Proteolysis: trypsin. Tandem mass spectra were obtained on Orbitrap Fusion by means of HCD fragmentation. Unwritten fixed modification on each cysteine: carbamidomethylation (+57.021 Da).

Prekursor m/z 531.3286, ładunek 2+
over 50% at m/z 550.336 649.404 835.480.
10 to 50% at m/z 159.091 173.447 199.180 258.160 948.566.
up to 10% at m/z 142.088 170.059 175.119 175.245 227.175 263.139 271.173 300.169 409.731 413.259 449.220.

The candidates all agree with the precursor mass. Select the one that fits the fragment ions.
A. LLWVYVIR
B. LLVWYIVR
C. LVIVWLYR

(A)

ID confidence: 99%
Fragment assignments: 835.480 = y6, 550.336 = y4, 649.404 = y5, 159.091 = W immonium, 199.180 = a2, 948.566 = y7, 175.119 = y1, 227.175 = b2, 409.731 = y6-NH3²⁺, 449.220 = internal WVY, 300.169 = internal LW, 413.259 = b3, 263.139 = internal VY, 271.173 = y2-NH3